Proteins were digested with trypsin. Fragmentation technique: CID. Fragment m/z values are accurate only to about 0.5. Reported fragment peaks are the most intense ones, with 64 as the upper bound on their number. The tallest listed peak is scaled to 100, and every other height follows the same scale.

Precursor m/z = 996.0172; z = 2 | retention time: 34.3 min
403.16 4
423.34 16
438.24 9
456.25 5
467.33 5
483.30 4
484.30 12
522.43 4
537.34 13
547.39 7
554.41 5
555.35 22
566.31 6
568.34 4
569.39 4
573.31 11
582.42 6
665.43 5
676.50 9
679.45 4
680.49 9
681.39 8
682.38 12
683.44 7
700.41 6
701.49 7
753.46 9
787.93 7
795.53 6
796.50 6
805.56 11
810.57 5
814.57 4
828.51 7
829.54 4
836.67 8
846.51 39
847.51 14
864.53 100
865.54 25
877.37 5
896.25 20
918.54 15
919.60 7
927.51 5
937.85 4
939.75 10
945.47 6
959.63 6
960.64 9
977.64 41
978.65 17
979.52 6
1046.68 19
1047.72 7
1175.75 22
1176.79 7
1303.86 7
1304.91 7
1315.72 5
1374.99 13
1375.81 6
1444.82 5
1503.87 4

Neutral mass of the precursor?
Using (m/z − 1.00728) × 2, the mass is 1990.020 Da.

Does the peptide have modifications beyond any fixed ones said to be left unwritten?
No reportable modification.

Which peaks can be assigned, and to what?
{"y5": 547.39, "y6 +E": 676.50, "y7 +E": 805.56, "y8 +L": 918.54, "y9 +K": 1046.68, "y10 +E": 1175.75, "y11 +K": 1303.86, "y12 +A": 1374.99, "y13 +E": 1503.87, "y16^2 +SEA": 896.25, "y17^2 +S": 939.75, "b9": 945.47, "b10^2 +K": 537.34, "b12 +LE": 1315.72, "b13 +E": 1444.82, "b9-H2O": 927.51, "y8 M+1": 919.60, "y9 M+1": 1047.72, "y10 M+1": 1176.79, "y12 M+1": 1375.81}

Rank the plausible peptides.
ISSEAEAKEKLEEALTSR
Estimated confidence: 99%

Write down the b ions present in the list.
b9, b10, b12 and b13.

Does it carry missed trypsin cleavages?
Cleavage did not occur after K8 and K10; the total is 2.

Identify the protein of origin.
Acetolactate synthase large subunit (ilvB, P37251), residues 524 to 541.